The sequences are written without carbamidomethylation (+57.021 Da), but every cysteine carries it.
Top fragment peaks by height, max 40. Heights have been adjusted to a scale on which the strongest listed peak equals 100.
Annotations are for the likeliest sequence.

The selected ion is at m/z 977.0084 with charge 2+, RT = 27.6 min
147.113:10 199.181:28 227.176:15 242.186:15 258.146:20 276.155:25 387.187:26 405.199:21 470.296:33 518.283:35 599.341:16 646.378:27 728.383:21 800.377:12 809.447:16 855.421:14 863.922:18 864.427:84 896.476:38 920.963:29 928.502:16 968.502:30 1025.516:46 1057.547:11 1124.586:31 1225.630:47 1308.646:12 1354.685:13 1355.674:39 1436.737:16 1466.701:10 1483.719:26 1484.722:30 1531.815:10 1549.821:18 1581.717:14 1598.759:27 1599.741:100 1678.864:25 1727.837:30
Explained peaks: y1 +K at 147.113, y2 +E at 276.155, y3 +E at 405.199, y4 +I at 518.283, y5 +K at 646.378, y6 +Y at 809.447, y7 +S at 896.476, y8 +E at 1025.516, y9 +V at 1124.586, y10 +T at 1225.630, y11 +E at 1354.685, y12 +E at 1483.719, y13 +D at 1598.759, y14++ +K at 863.922, b2 +IL at 227.176, b4 +KD at 470.296, b5 +E at 599.341, b6 +E at 728.383, b8 +TV at 928.502, b9 +E at 1057.547, y2-H2O at 258.146, y3-H2O at 387.187, y12-NH3 at 1466.701, y13-NH3 at 1581.717, a2 at 199.181, parent-NH3++ at 968.502, int LK at 242.186, y12 isotope at 1484.722
Peptide matches:
- ILKDEETVESYKIEEK	99%
Modifications: none; Formula: C86H141N19O32; Precursor mass error: +1.7 ppm; Intensity explained: 63%; Bond coverage: 14 of 15; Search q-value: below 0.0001; Protein match: UV excision repair protein RAD23 (SMACR_02013, A0A8S8ZUM0); Location: 49-64; Protein's organism: Sordaria macrospora; Observed mass: 1952.002 Da; Residues whose order the peaks leave open: none

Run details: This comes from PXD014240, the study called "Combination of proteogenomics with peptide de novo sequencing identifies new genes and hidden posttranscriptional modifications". The sample under study is from Sordaria macrospora. Experimental condition: strain: R19027 (wild type); genotype: wild type; genome: PRJNA391581; material: mycelium; time: 7 days; medium: BMM liquid medium; method: trypsin digestion, pH 8. Peptides were produced with trypsin as the protease.